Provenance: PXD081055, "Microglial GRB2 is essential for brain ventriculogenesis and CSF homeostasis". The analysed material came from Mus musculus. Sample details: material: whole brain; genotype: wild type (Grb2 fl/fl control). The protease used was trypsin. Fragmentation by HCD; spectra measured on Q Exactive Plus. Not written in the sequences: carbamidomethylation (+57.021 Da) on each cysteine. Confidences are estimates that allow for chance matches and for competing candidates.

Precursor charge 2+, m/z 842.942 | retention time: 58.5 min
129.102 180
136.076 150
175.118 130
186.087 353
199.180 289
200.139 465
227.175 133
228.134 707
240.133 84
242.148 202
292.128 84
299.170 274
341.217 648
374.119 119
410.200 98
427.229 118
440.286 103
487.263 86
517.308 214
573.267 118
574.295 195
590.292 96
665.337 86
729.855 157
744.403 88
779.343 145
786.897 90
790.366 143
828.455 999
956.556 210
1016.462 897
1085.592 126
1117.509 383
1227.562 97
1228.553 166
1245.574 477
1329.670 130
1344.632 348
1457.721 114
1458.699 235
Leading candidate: IIEDEEKPVDLTAGR (prob. 0.99)
Formula: C72H121N19O27; Monoisotopic mass: 1683.8679 Da; Intensity explained: 29%; Cleavages seen: 7 of 14; Protein: Protein piccolo (Pclo, Q9QYX7); Residues: 2851-2865; Neutral mass: 1683.869 Da; Stretches of unproven order: D4-E5, P8-D10, L11-G14
Fragment matches:
| m/z | ion |
|---|---|
| 175.118 | y1 |
| 517.308 | y5 |
| 828.455 | y8 |
| 956.556 | y9 |
| 1085.592 | y10 |
| 1329.670 | y12 |
| 665.337 | y12 2+ |
| 1458.699 | y13 |
| 729.855 | y13 2+ |
| 227.175 | b2 |
| 199.180 | a2 |
| 374.119 | internal-EDE |